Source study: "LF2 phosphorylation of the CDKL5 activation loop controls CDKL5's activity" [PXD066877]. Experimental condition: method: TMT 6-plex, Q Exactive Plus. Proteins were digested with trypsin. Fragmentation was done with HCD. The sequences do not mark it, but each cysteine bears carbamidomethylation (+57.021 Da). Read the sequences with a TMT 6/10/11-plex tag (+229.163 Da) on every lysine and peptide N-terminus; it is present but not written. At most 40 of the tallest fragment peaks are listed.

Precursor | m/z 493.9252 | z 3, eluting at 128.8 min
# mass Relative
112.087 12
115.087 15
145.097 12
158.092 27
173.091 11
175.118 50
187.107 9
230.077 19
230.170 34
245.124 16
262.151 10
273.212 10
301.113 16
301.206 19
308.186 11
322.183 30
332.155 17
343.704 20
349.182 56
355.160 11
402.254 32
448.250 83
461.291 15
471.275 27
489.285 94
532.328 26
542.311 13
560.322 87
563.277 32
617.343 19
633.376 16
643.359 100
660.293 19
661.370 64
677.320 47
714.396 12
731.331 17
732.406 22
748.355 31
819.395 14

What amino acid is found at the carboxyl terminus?
Arginine, i.e. R.

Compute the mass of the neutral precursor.
Subtract 1.00728 from the m/z and multiply the result by 3: 1478.754 Da.

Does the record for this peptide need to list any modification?
No reportable modification.

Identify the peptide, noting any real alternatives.
ATSATAANDVSSR
Reliability: firm

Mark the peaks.
imm. R-NH3 = 112.087, int(AT-CO) = 145.097, y1-NH3 = 158.092, int(AT) = 173.091, y1 = 175.118, int(VS) = 187.107, int(ND) = 230.077, cleaved tag = 230.170, y2-NH3 = 245.124, y2 = 262.151, a1 = 273.212, int(AND) = 301.113, b1 = 301.206, y3-NH3 = 332.155, y3 = 349.182, b2 = 402.254, y4 = 448.250, a3 = 461.291, b3-H2O = 471.275, b3 = 489.285, a4 = 532.328, b4-H2O = 542.311, b4 = 560.322, y5 = 563.277, a5 = 633.376, b5-H2O = 643.359, y6-NH3 = 660.293, b5 = 661.370, y6 = 677.320, b6-H2O = 714.396, y7-NH3 = 731.331, b6 = 732.406, y7 = 748.355, y8 = 819.395

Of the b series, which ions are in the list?
b1, b2, b3, b4, b5 and b6.

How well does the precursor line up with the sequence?
Calculated m/z: 493.9249; error: +0.7 ppm.

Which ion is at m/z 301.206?
You are looking at b1 at m/z 301.206, which corresponds to the first residue (A), charge 1+.